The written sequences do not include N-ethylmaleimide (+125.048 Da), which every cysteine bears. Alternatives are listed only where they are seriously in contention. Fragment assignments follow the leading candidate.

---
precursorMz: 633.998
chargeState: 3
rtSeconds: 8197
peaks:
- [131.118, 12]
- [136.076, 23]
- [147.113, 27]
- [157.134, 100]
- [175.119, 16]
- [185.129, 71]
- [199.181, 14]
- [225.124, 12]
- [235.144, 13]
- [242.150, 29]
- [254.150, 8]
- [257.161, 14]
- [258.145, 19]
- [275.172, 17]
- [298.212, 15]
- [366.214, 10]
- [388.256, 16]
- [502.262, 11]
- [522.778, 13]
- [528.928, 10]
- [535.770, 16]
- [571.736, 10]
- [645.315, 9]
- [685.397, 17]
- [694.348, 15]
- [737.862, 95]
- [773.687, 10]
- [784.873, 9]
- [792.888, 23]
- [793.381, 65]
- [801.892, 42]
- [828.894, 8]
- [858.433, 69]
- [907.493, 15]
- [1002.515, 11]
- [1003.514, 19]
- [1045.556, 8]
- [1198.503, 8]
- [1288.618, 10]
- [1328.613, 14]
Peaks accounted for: 157.134 a2 | 737.862 y13++ | 185.129 b2 | 858.433 y15++ | 793.381 y14-NH3++ | 801.892 y14++ | 242.150 internal LQ | 147.113 y1 | 792.888 y14-H2O++ | 136.076 Imm-Y | 258.145 y2-NH3 | 275.172 y2 | 388.256 y3 | 907.493 y8 | 694.348 y12++ | 298.212 b3 | 257.161 y2-H2O | 522.778 y9++ | 1288.618 y11
Possible peptides:
1. ALLQSVEDHGGELYIQK: 99%
PTMs: none | Molecular formula: C84H134N22O28 | Share of listed intensity explained: 73% | Backbone bonds with an ion: 10 of 16 | Species: Drosophila melanogaster | Residues the ladder does not order: A1-L2, E7-D8, G10-Y14

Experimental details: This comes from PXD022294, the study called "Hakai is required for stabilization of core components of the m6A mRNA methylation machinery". organism=Drosophila melanogaster. Recorded for this sample: strain: S2R+; material: cells; genotype: control knockdown (lacZ dsRNA). The proteins underwent trypsin digestion. Instrument = Q Exactive Plus; fragmentation = HCD.